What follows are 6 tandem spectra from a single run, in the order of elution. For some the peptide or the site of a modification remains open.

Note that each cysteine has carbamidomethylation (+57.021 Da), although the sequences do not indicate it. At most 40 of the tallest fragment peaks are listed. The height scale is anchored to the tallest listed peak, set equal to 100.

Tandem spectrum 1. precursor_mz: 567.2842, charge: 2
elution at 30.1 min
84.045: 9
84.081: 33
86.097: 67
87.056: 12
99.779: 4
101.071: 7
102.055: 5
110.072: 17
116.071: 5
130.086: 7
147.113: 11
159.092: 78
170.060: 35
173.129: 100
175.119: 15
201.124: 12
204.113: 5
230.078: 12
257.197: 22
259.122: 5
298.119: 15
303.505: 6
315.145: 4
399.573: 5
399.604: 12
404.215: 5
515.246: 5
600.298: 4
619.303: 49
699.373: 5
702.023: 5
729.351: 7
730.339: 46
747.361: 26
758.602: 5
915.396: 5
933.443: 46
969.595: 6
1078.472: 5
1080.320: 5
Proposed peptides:
1. SIWQSQQEK	0.99
Elemental formula: C49H76N14O17
Theoretical neutral mass: 1132.5513 Da
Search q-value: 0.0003
Observed mass: 1132.554 Da
Order not fixed by the main ion series: S1-I2, S5-Q6, Q7-E8
Peak assignments:
84.045: 9 imm(E-H2O)
84.081: 33 imm(K-NH3)
86.097: 67 imm(L/I)
87.056: 12 unknown
99.779: 4 unknown
101.071: 7 imm(Q)
102.055: 5 imm(E)
110.072: 17 unknown
116.071: 5 unknown
130.086: 7 y1-NH3
147.113: 11 y1
159.092: 78 imm(W)
170.060: 35 unknown
173.129: 100 a2
175.119: 15 unknown
201.124: 12 b2
204.113: 5 unknown
230.078: 12 unknown
257.197: 22 unknown
259.122: 5 unknown
298.119: 15 unknown
303.505: 6 unknown
315.145: 4 int. WQ
399.573: 5 unknown
399.604: 12 unknown
404.215: 5 y3
515.246: 5 y4-NH3
600.298: 4 unknown
619.303: 49 y5
699.373: 5 unknown
702.023: 5 unknown
729.351: 7 y6-H2O
730.339: 46 b6
747.361: 26 y6
758.602: 5 unknown
915.396: 5 unknown
933.443: 46 y7
969.595: 6 unknown
1078.472: 5 unknown
1080.320: 5 unknown

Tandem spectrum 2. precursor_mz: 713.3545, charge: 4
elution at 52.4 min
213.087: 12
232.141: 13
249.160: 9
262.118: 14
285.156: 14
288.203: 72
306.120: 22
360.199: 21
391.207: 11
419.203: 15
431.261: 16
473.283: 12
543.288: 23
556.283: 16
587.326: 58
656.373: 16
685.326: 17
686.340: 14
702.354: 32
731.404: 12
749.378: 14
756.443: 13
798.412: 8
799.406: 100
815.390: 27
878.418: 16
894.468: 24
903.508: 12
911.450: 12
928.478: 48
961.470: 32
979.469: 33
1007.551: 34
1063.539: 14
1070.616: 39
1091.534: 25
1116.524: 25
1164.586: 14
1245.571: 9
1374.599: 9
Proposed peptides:
1. SKIQNDELYLEGIRNDYPDNLQGR	0.90
Elemental formula: C122H192N36O43
Theoretical neutral mass: 2849.3944 Da
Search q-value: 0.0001
Observed mass: 2849.389 Da
Order not fixed by the main ion series: S1-E7, L10-Y17, G23-R24
Peak assignments:
213.087: 12 int. PD
232.141: 13 y2
249.160: 9 unknown
262.118: 14 unknown
285.156: 14 unknown
288.203: 72 unknown
306.120: 22 unknown
360.199: 21 y3
391.207: 11 unknown
419.203: 15 unknown
431.261: 16 unknown
473.283: 12 y4
543.288: 23 unknown
556.283: 16 unknown
587.326: 58 y5
656.373: 16 unknown
685.326: 17 y6-NH3
686.340: 14 unknown
702.354: 32 y6
731.404: 12 unknown
749.378: 14 unknown
756.443: 13 unknown
798.412: 8 unknown
799.406: 100 y7
815.390: 27 b7
878.418: 16 unknown
894.468: 24 unknown
903.508: 12 unknown
911.450: 12 b8-NH3
928.478: 48 b8
961.470: 32 unknown
979.469: 33 unknown
1007.551: 34 unknown
1063.539: 14 a9
1070.616: 39 unknown
1091.534: 25 b9
1116.524: 25 unknown
1164.586: 14 unknown
1245.571: 9 unknown
1374.599: 9 unknown

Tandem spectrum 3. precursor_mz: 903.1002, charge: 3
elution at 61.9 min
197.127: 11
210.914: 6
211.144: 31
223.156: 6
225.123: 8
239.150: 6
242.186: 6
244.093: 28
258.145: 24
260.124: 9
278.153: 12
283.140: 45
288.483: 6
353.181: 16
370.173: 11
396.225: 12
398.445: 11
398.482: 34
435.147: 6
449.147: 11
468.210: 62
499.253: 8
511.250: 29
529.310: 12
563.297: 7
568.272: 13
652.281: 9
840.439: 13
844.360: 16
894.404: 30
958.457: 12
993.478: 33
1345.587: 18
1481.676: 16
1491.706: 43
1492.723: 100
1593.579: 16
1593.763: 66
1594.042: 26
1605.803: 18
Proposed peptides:
1. TASPGQLDWM[+15.9949]LPSGEKVEIMNEMK	0.90
Elemental formula: C116H187N29O39S3
Theoretical neutral mass: 2706.2703 Da
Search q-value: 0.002
Observed mass: 2706.279 Da
Order not fixed by the main ion series: T1-S3, P4-L11, P12-K16, E18-I19, M20-E22, M23-K24
Peak assignments:
197.127: 11 unknown
210.914: 6 unknown
211.144: 31 unknown
223.156: 6 unknown
225.123: 8 unknown
239.150: 6 unknown
242.186: 6 unknown
244.093: 28 unknown
258.145: 24 unknown
260.124: 9 b3
278.153: 12 y2
283.140: 45 unknown
288.483: 6 unknown
353.181: 16 unknown
370.173: 11 unknown
396.225: 12 unknown
398.445: 11 unknown
398.482: 34 unknown
435.147: 6 unknown
449.147: 11 unknown
468.210: 62 unknown
499.253: 8 unknown
511.250: 29 unknown
529.310: 12 unknown
563.297: 7 unknown
568.272: 13 unknown
652.281: 9 y5
840.439: 13 unknown
844.360: 16 unknown
894.404: 30 y7
958.457: 12 unknown
993.478: 33 y8
1345.587: 18 unknown
1481.676: 16 unknown
1491.706: 43 y13
1492.723: 100 unknown
1593.579: 16 unknown
1593.763: 66 unknown
1594.042: 26 unknown
1605.803: 18 unknown

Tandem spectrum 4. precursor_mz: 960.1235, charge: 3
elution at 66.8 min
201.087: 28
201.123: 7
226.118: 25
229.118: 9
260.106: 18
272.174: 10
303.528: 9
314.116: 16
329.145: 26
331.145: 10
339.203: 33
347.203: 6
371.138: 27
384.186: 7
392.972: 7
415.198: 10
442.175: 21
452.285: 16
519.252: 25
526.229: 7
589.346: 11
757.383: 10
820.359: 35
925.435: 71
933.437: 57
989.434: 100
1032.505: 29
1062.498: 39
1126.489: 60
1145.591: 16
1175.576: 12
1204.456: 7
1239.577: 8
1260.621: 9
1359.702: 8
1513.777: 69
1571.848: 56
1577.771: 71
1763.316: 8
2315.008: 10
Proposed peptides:
1. EAMGAAEQWLDVPQLIHPEEM[+15.9949]TNPR	0.90
Elemental formula: C124H192N34O41S2
Theoretical neutral mass: 2877.3426 Da
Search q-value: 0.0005
Observed mass: 2877.349 Da
Order not fixed by the main ion series: E1-A2, M3-V12, P13-L15, P18-N23, P24-R25
Peak assignments:
201.087: 28 b2
201.123: 7 unknown
226.118: 25 unknown
229.118: 9 unknown
260.106: 18 int. AMG
272.174: 10 y2
303.528: 9 unknown
314.116: 16 b3-H2O
329.145: 26 int. AEQ
331.145: 10 int. AMGA
339.203: 33 int. PQL
347.203: 6 unknown
371.138: 27 b4-H2O
384.186: 7 unknown
392.972: 7 unknown
415.198: 10 int. WLD
442.175: 21 b5-H2O
452.285: 16 int. PQLI
519.252: 25 unknown
526.229: 7 unknown
589.346: 11 int. PQLIH
757.383: 10 unknown
820.359: 35 unknown
925.435: 71 y8-CH4SO
933.437: 57 unknown
989.434: 100 y8
1032.505: 29 unknown
1062.498: 39 y9-CH4SO
1126.489: 60 y9
1145.591: 16 unknown
1175.576: 12 y10-CH4SO
1204.456: 7 unknown
1239.577: 8 y10
1260.621: 9 unknown
1359.702: 8 unknown
1513.777: 69 y13-CH4SO
1571.848: 56 unknown
1577.771: 71 y13
1763.316: 8 unknown
2315.008: 10 unknown
Another precursor seems to contribute: IDVGSDADLVIWDGDATR (2+, m/z 959.46): 229.118: b2, 347.203: y3, 519.252: y5, 820.359: y7, 933.437: y8, 1032.505: y9, 1145.591: y10, 1260.621: y11

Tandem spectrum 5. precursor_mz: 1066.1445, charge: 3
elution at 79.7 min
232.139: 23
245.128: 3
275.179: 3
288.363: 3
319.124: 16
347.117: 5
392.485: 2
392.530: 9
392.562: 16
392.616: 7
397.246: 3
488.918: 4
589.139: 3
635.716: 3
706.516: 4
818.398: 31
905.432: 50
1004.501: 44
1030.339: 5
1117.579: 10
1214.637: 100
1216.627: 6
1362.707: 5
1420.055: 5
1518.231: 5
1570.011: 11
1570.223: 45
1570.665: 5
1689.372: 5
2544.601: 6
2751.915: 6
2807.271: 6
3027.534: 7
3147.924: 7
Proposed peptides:
1. CWFDDGFM[+15.9949]HYYSPIFPIVSPSSVTDGR	0.90
Elemental formula: C147H202N34O43S2
Theoretical neutral mass: 3195.4106 Da
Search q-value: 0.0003
Observed mass: 3195.412 Da
Order not fixed by the main ion series: C1-W2, F3-F15, P20-D25, G26-R27
Peak assignments:
232.139: 23 y2
245.128: 3 int. FP
275.179: 3 unknown
288.363: 3 unknown
319.124: 16 a2
347.117: 5 b2
392.485: 2 unknown
392.530: 9 unknown
392.562: 16 unknown
392.616: 7 unknown
397.246: 3 int. PIVS
488.918: 4 unknown
589.139: 3 unknown
635.716: 3 unknown
706.516: 4 unknown
818.398: 31 y8
905.432: 50 y9
1004.501: 44 y10
1030.339: 5 unknown
1117.579: 10 y11
1214.637: 100 y12
1216.627: 6 unknown
1362.707: 5 unknown
1420.055: 5 unknown
1518.231: 5 unknown
1570.011: 11 unknown
1570.223: 45 unknown
1570.665: 5 unknown
1689.372: 5 unknown
2544.601: 6 unknown
2751.915: 6 unknown
2807.271: 6 unknown
3027.534: 7 unknown
3147.924: 7 unknown

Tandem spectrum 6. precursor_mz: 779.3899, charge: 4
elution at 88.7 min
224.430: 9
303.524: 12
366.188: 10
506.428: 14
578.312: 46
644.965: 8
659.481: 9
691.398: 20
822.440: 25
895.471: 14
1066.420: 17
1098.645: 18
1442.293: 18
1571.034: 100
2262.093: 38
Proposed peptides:
1. AADTEIQRKIFSYTMM[+15.9949]FATAMIATTSAK	0.30
2. AADTEIQRKIFSYTM[+15.9949]MFATAMIATTSAK	0.25
These differ only in where the modification sits.
Observed mass: 3113.530 Da
Peak assignments under the best match:
224.430: 9 unknown
303.524: 12 unknown
366.188: 10 unknown
506.428: 14 unknown
578.312: 46 y6
644.965: 8 unknown
659.481: 9 unknown
691.398: 20 y7
822.440: 25 y8
895.471: 14 unknown
1066.420: 17 unknown
1098.645: 18 unknown
1442.293: 18 unknown
1571.034: 100 unknown
2262.093: 38 unknown

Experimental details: The sample under study is from Schistosoma mansoni. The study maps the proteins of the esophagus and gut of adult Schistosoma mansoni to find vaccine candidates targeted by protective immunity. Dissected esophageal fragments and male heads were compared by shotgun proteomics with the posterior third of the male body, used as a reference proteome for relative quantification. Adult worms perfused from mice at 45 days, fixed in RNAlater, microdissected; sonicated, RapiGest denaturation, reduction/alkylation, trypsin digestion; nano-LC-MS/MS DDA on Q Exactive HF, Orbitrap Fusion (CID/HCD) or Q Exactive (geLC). Sample details: material: esophageal fragment; time: adult, 45 days after mouse infection. The digestion used trypsin.